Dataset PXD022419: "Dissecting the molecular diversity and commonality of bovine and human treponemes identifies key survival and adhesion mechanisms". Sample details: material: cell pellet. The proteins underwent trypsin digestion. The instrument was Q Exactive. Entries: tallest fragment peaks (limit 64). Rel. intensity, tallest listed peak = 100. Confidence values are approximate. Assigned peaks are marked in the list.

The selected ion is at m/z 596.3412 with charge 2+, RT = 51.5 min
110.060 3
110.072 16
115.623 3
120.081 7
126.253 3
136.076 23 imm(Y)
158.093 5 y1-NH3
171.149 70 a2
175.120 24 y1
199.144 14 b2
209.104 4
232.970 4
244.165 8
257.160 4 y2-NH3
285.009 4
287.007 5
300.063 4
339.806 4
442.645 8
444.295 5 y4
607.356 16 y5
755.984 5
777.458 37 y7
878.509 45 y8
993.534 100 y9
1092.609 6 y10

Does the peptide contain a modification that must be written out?
The answer is no.

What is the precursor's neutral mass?
The m/z less the proton mass (1.00728), all multiplied by 2, is 1190.668 Da.

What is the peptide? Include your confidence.
1. VVDTGLYGIVR (99%)

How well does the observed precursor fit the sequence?
The m/z should be 596.3402 in theory, so the error is +1.6 ppm.

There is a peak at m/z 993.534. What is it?
m/z 993.534 represents y9, namely the last 9 residues (DTGLYGIVR), charge 1+.

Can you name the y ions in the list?
y1, y4, y5, y7, y8, y9 and y10.